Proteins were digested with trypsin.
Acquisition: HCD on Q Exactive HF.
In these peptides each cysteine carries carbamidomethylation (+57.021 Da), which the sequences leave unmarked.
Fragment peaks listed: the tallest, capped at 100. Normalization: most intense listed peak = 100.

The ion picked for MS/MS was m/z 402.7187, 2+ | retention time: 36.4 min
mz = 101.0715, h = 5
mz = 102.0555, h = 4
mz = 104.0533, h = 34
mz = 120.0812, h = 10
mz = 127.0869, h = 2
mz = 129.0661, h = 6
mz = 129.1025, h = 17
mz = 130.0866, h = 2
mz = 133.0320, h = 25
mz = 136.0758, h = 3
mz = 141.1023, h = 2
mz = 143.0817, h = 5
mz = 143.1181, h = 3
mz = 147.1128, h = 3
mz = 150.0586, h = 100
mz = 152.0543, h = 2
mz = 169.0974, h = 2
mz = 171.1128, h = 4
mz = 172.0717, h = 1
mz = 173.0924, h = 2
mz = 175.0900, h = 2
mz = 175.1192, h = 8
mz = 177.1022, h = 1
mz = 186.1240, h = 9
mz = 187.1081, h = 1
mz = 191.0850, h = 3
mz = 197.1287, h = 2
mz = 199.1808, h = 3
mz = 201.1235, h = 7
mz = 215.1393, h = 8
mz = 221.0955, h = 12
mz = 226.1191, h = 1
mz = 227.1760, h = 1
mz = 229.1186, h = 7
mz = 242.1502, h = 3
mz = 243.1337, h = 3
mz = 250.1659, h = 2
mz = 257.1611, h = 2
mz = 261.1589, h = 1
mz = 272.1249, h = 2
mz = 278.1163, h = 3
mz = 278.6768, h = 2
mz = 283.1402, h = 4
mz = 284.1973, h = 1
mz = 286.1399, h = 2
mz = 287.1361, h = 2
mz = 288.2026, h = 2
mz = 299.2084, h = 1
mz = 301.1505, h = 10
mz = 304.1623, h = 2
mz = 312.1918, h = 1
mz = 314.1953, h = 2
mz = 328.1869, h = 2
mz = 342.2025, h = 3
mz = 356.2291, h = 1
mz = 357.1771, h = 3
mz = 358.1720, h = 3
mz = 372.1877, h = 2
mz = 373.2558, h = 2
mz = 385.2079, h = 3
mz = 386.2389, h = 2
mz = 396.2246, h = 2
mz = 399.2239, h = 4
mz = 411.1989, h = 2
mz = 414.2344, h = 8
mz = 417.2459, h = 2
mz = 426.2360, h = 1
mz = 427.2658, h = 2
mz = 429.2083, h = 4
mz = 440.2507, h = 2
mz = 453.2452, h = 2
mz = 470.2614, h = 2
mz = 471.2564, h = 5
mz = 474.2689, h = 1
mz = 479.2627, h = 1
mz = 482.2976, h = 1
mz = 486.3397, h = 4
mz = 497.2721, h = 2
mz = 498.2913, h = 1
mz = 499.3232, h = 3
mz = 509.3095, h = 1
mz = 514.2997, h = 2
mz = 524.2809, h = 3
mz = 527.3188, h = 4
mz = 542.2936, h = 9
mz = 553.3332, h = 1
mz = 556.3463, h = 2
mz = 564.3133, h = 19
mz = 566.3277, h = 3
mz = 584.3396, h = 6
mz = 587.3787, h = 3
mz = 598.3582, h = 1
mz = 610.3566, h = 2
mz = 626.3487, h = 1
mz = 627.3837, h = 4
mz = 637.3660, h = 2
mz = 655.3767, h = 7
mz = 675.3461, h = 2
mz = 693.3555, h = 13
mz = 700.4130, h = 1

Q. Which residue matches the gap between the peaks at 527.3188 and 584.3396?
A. A residue mass of 57.0215, that of glycine (G), matches the observed gap of 57.0208.

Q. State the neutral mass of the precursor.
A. In daltons, 803.423, from (m/z − 1.00728) × 2.

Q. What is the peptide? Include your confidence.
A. GKDLLGAM
Reliability: near certain, 99%
Close rivals: none

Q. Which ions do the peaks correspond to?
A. GA-28 internal 101.0715, Imm-M 104.0533, GA internal 129.0661, LG-28 internal 143.1181, y1 150.0586, b2-17 169.0974, LG internal 171.1128, b2 186.1240, LL-28 internal 199.1808, DL-28 internal 201.1235, y2 221.0955, LL internal 227.1760, DL internal 229.1186, LGA internal 242.1502, y3 278.1163, b3-18 283.1402, LLG internal 284.1973, b3 301.1505, DLL internal 342.2025, a4 386.2389, b4-18 396.2246, DLLG internal 399.2239, b4 414.2344, a5 499.3232, b5-18 509.3095, b5 527.3188, a6 556.3463, b6-18 566.3277, b6 584.3396, a7 627.3837, b7-18 637.3660, b7 655.3767